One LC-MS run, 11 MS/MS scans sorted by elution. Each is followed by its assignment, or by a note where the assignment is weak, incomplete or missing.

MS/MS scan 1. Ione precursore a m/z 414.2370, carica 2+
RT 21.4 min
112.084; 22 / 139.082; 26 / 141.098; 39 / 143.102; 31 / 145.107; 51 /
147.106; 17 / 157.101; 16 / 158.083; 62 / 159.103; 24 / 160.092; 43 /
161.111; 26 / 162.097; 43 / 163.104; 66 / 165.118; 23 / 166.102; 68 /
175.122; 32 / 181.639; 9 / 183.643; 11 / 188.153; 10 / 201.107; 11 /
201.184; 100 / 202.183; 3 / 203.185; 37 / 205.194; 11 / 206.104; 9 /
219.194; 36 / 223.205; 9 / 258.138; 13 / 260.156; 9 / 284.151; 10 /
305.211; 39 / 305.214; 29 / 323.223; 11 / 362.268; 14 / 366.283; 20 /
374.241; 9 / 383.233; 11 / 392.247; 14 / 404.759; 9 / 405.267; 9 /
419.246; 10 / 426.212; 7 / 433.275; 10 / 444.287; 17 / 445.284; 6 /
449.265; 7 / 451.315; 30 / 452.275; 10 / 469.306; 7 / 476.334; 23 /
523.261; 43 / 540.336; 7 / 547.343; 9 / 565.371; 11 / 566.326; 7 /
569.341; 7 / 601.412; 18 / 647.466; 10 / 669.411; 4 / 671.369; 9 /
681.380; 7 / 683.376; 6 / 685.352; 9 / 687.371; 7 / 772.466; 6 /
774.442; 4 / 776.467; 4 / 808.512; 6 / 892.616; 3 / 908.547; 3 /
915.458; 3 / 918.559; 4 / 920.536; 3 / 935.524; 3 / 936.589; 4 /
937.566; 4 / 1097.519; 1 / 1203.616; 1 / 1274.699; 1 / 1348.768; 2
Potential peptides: unassigned

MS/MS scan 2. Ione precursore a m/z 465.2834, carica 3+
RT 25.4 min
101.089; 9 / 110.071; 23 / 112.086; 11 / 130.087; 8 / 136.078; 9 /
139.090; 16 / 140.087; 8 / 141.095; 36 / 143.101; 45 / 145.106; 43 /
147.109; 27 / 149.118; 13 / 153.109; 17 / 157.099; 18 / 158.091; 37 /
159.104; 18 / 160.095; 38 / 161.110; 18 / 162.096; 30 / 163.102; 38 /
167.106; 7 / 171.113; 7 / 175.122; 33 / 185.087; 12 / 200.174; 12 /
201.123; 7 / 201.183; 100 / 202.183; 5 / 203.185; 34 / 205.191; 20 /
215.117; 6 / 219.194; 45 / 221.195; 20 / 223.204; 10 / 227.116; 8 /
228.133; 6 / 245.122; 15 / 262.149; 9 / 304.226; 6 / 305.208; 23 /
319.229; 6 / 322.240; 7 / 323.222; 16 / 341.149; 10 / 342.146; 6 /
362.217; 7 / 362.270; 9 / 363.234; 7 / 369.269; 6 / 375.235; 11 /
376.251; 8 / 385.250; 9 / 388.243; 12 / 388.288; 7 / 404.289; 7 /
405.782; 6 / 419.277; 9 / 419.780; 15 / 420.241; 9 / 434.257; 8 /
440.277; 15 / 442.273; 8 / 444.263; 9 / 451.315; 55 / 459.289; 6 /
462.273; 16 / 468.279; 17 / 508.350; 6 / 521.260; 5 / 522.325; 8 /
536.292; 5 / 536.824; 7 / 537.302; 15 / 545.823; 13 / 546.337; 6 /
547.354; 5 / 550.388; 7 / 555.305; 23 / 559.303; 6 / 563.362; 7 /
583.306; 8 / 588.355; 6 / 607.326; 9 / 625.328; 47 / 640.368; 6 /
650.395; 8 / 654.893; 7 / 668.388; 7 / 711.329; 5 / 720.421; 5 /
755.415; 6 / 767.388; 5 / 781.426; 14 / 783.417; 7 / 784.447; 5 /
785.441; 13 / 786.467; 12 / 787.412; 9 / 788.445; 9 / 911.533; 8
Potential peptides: no confident match

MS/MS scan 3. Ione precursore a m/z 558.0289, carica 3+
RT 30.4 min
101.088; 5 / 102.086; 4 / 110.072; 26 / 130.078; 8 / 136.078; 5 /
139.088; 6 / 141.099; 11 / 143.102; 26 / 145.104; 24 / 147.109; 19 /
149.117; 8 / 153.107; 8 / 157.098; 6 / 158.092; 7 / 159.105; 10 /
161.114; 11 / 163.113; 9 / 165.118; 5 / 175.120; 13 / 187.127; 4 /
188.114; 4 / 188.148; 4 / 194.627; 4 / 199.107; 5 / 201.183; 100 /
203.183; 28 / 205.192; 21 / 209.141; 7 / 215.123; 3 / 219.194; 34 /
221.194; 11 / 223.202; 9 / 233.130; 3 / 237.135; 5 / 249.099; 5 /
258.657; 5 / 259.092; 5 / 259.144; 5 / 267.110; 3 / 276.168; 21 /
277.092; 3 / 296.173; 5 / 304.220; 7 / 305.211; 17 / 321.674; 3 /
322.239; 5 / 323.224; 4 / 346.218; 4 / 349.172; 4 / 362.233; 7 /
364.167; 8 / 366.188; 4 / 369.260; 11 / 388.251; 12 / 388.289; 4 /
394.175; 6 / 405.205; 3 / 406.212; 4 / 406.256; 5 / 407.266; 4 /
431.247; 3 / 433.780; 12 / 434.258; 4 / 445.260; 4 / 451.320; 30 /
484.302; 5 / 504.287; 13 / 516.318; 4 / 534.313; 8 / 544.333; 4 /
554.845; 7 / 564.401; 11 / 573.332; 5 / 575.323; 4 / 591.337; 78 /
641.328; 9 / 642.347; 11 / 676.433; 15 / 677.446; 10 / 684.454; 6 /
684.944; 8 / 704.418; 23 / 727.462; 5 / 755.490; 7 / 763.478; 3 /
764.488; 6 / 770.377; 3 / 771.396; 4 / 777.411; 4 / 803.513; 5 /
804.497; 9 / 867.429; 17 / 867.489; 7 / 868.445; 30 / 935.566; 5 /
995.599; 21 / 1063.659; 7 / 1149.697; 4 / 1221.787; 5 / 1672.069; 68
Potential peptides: not identified

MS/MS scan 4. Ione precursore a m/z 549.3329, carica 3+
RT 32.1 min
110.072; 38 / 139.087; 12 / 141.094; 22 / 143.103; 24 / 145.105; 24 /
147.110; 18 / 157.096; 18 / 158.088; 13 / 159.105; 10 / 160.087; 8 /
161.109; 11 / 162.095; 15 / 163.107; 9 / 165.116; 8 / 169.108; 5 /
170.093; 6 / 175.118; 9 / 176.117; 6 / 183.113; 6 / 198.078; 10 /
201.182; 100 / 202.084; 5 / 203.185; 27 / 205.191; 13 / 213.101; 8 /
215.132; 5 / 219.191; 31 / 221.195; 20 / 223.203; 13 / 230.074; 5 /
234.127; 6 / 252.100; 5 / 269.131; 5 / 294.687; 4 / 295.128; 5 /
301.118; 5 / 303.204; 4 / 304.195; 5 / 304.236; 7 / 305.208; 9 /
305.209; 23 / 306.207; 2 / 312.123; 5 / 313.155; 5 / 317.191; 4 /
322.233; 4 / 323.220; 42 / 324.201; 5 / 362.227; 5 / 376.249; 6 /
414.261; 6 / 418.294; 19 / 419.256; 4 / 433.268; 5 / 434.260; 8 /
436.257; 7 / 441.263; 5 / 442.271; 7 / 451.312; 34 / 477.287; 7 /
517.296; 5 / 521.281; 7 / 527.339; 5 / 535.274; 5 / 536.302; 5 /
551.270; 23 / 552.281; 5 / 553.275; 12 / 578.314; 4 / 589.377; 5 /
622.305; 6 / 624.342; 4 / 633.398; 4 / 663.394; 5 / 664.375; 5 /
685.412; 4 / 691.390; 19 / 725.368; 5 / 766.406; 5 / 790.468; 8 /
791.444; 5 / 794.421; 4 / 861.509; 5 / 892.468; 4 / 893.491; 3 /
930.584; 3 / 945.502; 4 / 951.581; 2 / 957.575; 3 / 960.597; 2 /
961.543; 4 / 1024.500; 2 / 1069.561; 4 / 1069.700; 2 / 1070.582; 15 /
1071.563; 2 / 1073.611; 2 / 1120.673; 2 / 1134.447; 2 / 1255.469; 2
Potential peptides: none found

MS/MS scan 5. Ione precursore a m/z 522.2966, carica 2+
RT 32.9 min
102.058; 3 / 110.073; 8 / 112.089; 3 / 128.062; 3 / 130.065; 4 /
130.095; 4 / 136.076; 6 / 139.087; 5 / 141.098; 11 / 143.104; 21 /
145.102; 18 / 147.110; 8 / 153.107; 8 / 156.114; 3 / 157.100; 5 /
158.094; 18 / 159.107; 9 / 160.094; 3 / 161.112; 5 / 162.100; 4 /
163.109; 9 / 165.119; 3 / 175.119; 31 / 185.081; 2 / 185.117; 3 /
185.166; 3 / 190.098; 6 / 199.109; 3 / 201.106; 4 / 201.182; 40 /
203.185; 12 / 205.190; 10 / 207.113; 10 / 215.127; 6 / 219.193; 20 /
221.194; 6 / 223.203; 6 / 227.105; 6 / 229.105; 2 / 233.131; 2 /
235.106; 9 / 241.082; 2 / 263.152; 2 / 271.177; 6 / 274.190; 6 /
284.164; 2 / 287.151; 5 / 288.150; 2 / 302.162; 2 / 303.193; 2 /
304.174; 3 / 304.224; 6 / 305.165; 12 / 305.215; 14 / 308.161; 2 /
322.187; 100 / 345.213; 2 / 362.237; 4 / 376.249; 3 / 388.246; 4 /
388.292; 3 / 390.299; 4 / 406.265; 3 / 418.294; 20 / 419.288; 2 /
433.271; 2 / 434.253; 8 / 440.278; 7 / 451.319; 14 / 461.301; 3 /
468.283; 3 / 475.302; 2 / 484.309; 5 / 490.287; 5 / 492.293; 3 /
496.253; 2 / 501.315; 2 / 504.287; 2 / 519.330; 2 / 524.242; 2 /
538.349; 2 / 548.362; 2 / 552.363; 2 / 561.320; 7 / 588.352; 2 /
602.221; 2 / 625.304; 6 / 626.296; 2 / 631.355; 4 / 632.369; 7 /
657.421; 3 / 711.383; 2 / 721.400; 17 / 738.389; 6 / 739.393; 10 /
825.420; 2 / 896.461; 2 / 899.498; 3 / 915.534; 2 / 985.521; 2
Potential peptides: unknown

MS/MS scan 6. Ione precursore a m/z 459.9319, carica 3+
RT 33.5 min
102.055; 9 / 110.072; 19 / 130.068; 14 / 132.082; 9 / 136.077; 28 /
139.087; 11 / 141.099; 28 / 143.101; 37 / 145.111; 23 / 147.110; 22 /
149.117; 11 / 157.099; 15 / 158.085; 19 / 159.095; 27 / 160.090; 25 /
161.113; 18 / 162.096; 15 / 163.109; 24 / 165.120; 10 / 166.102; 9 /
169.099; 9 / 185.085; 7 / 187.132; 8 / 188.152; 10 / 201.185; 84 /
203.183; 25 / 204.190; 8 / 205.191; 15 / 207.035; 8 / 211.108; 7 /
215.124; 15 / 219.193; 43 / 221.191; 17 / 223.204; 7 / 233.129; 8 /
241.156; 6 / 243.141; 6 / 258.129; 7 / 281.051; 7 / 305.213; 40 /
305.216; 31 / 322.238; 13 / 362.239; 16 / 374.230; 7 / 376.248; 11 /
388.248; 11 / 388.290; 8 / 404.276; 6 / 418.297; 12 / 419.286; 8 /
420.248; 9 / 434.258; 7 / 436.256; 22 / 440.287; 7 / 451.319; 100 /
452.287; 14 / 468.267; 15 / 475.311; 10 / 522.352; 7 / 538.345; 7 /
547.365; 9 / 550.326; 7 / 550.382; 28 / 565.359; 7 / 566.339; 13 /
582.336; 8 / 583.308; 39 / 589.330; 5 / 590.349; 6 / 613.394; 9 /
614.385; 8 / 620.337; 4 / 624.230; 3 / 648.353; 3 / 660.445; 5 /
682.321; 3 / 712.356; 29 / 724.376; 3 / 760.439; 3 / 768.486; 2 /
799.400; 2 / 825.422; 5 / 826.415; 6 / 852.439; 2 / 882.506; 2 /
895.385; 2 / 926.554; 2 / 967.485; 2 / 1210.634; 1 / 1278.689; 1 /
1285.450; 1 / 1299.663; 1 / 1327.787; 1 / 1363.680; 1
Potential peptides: unidentified

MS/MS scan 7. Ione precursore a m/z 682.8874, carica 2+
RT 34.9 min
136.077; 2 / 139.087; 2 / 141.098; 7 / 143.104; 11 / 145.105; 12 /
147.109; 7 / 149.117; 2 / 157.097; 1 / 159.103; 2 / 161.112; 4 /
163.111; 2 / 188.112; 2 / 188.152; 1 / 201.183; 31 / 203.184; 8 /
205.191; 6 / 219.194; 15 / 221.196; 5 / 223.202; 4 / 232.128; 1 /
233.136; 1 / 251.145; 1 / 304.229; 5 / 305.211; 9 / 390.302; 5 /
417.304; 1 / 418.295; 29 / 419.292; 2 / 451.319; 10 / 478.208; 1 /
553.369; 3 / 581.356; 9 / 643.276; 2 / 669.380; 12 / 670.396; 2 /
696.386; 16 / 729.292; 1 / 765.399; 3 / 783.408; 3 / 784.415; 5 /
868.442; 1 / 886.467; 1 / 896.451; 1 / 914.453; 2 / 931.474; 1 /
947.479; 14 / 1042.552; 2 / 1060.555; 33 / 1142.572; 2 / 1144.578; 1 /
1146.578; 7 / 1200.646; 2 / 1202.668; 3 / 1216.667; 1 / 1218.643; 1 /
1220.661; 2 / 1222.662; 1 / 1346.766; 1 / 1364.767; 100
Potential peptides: unassigned

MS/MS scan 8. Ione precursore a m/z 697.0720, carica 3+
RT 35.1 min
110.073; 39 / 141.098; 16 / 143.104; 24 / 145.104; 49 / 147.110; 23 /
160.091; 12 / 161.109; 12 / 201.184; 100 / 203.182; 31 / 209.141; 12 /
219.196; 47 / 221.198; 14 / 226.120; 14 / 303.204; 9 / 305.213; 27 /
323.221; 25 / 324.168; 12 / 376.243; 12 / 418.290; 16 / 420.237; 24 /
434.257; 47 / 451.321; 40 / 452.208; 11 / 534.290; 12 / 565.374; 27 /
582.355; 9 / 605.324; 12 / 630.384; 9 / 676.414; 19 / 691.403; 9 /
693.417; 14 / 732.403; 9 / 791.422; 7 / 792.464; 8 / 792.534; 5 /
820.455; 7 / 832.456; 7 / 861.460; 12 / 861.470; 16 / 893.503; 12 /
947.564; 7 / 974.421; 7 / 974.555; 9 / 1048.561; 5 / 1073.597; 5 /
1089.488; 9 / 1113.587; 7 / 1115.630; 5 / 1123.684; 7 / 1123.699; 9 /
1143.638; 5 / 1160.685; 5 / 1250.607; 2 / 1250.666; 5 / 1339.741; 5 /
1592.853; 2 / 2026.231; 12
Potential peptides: unassigned

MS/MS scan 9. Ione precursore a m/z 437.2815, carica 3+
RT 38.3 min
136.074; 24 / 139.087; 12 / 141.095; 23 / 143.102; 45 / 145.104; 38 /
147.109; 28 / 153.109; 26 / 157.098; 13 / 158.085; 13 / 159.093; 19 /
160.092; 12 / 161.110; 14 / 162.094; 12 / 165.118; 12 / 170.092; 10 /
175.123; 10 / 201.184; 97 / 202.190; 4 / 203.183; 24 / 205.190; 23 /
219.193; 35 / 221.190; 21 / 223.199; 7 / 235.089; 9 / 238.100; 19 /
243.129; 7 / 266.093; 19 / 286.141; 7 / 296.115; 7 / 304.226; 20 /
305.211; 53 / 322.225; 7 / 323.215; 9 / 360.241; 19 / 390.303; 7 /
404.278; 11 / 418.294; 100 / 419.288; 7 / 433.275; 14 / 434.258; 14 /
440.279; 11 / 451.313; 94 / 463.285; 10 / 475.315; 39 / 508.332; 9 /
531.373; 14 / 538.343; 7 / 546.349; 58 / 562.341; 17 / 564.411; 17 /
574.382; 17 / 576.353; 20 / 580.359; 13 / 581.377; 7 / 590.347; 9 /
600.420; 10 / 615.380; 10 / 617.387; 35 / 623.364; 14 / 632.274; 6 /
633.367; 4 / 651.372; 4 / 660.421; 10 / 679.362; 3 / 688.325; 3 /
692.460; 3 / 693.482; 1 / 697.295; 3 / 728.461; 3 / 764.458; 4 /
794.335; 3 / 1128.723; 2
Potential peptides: unidentified

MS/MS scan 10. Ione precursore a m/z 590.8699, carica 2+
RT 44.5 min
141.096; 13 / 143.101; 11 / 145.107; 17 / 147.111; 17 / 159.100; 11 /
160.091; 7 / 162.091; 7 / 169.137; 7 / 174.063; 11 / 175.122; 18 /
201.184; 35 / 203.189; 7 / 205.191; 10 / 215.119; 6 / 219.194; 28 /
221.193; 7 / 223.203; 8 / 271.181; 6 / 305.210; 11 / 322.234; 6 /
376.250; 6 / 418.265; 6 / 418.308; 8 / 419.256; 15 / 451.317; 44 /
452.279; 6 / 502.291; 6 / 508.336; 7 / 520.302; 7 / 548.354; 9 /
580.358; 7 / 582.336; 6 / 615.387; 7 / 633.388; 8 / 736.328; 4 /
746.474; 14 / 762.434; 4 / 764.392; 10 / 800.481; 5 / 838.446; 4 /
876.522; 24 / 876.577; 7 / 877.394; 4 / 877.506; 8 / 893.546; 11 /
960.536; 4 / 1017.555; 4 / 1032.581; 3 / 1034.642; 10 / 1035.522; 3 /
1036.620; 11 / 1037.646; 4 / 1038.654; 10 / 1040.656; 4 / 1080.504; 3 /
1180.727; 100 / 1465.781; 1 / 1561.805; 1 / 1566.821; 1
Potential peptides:
#1 [+304.2054]-NTILFLR [0.40]
#2 [+304.2054]-NTLIFIR [0.40]
Matched peaks, taking the likeliest candidate: y1 = 175.122 | y2-NH3 = 271.181 | b1 = 419.256 | b2-H2O = 502.291 | b2 = 520.302 | y4 = 548.354 | b3-H2O = 615.387 | b3 = 633.388 | b4 = 746.474 | b5-NH3 = 876.522 | b5 = 893.546

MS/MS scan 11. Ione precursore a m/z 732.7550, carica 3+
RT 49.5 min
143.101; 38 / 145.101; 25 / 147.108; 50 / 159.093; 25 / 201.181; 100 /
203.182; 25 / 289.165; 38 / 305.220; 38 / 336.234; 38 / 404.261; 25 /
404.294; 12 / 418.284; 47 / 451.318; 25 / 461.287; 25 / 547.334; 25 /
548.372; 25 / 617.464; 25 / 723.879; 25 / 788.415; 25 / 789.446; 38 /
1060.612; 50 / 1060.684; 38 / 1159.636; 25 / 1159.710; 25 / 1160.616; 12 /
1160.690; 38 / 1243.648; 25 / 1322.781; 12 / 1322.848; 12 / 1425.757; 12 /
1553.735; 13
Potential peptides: unidentified

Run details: The sample under study is from Homo sapiens. Recorded for this sample: strain: Calu-3; material: cells. Peptides were generated by digestion with trypsin. For these measurements the instrument was TripleTOF 5600.